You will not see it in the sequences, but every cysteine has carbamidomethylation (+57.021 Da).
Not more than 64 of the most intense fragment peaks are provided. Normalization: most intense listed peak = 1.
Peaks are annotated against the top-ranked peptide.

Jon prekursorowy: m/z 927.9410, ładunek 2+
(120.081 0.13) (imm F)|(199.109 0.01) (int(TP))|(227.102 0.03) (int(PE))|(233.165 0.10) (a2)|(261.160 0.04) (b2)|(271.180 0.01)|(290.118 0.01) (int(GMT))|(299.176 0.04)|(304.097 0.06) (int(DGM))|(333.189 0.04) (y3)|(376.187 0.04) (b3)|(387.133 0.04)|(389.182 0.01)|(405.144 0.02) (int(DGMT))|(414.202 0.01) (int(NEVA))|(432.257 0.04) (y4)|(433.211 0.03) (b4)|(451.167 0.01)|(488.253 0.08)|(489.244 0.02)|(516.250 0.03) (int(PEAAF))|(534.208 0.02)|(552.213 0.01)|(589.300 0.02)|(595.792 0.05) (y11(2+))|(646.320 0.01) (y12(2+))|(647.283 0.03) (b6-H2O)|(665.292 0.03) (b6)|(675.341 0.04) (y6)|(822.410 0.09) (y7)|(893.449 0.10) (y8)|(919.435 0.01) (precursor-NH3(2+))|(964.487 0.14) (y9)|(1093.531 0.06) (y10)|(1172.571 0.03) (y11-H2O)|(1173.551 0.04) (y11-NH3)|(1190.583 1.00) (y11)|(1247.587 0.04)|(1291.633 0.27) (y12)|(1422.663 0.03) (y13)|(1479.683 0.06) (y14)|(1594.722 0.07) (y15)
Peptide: FLDGMTPEAAFNEVASR
Conf.: very strong
Other possibilities: none in contention
Modified residues: none
Calculated monoisotopic mass: 1853.8618 Da
Explained intensity: 89%
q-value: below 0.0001
Observed mass: 1853.867 Da
Order not shown by the fragments: F1-L2, N12-E13, A15-R17

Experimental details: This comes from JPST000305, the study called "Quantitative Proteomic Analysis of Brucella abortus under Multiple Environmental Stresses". Organism(s): Brucella abortus. The sample: strain: 104-M; material: cells. Protease used: trypsin. The mass spectrometer used for acquisition was Q Exactive.